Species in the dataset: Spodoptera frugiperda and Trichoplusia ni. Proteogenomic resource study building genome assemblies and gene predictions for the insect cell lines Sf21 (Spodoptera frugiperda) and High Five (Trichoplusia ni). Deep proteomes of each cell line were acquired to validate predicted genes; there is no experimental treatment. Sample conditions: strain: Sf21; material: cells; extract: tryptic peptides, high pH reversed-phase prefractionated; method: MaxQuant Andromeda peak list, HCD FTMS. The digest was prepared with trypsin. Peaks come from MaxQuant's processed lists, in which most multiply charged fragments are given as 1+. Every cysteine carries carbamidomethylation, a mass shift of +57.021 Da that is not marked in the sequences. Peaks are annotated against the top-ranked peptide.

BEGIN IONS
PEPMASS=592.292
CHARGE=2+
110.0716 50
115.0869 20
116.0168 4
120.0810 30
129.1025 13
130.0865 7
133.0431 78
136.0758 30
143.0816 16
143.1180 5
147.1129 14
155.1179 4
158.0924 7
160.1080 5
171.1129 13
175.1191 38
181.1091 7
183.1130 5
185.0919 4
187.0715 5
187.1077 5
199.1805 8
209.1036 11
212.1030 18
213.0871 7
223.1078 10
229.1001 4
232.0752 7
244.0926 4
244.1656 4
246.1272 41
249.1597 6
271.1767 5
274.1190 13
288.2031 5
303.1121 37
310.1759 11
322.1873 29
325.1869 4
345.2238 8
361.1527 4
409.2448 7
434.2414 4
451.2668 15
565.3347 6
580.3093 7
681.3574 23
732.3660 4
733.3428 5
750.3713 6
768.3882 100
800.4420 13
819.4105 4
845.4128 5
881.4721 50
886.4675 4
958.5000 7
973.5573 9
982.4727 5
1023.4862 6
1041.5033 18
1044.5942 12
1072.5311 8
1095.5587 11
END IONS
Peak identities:
y1 175.1191
y2 288.2031
y3 451.2668
y4 580.3093
y5 681.3574
y6 768.3882
y7 881.4721
y8 1041.5033
b2 143.0816
b3 303.1121
y1-NH3 158.0924
y2-NH3 271.1767
y3-NH3 434.2414
y6-H2O 750.3713
y8-H2O 1023.4862
a2 115.0869
internal AC 232.0752
internal CLS 361.1527
C(cam) immonium 133.0431
Y immonium 136.0758
Match: AACLSTEYLR [secure, 99%]
Formula: C50H82N14O17S | Calculated monoisotopic mass: 1182.5703 Da | Share of listed intensity explained: 51% | Cleavages seen: 8 of 9 | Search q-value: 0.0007 | Order taken from the database: none